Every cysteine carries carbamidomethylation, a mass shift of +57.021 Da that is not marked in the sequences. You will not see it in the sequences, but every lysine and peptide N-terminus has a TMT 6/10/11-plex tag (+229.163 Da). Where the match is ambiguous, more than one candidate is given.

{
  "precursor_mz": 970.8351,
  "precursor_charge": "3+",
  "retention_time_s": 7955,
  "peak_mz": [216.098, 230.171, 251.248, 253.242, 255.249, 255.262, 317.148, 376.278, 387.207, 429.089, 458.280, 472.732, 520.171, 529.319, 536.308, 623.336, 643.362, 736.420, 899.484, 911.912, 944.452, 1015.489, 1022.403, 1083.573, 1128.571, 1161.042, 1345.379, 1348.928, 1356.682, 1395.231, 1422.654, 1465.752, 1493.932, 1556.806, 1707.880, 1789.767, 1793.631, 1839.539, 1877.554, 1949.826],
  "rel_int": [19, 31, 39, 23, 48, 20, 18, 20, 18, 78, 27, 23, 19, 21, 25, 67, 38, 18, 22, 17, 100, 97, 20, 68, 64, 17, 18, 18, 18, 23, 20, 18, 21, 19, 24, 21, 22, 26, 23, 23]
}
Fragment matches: 376.278 -> y(1) +K, 536.308 -> y(2) +C, 623.336 -> y(3) +S, 736.420 -> y(4) +L, 899.484 -> y(5) +Y, 1083.573 -> y(7) +PS, 458.280 -> b(2) +EV, 529.319 -> b(3) +A, 643.362 -> b(4) +N, 944.452 -> b(7) +EGD, 1015.489 -> b(8) +A, 1128.571 -> b(9) +L, 216.098 -> internal-SQ, 317.148 -> internal-SQT, 230.171 -> tag ion
Top hit: EVANEGDALVAGGVSQTPSYLSCK
Certainty: 99%
Competing matches: none
Monoisotopic mass: 2909.4846 Da; Explained intensity: 51%; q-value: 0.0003; Protein match: Betaine-homocysteine methyltransferase (A0A3Q2CYV1); Stretches of unproven order: E1-V2, E5-D7, V10-T17, P18-S19

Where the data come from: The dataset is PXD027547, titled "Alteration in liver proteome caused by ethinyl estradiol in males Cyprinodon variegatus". Species of origin: Cyprinodon variegatus. Recorded for this sample: run type: fraction series; material: liver; sex: male; TMT mix: 5 ethinyl estradiol 100 ng/L pools and 5 solvent control (DMSO) pools; time: 7 days exposure. The proteins were cleaved with trypsin. Measured on LTQ Orbitrap Elite.